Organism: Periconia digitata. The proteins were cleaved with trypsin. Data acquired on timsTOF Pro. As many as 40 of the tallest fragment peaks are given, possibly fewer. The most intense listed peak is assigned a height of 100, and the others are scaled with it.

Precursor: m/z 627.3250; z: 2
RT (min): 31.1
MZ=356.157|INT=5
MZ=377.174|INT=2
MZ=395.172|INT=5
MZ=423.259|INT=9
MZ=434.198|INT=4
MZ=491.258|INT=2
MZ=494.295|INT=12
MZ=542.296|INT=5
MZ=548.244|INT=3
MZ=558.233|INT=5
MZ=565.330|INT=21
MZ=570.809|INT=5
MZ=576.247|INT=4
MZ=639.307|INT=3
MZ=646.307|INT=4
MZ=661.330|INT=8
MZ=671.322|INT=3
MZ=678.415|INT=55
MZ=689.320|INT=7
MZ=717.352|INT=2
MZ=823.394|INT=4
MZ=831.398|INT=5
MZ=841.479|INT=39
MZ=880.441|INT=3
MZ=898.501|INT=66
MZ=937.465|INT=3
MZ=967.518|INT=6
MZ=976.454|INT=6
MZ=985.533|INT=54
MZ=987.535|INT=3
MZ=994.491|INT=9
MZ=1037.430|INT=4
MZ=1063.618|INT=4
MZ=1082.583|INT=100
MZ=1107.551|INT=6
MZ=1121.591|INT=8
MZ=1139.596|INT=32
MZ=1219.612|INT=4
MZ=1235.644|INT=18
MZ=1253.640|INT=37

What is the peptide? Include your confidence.
#1 GGGPSGYLAAYLK (99%)

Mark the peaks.
1082.583 → y10
898.501 → y8
678.415 → y6
985.533 → y9
841.479 → y7
1139.596 → y11
565.330 → y5
494.295 → y4
423.259 → y3
661.330 → a8
1121.591 → y11-H2O
689.320 → b8
1107.551 → b12
976.454 → b11-H2O
967.518 → y9-H2O
831.398 → b10
356.157 → b5
395.172 → b6-H2O
558.233 → b7-H2O
576.247 → b7
548.244 → a7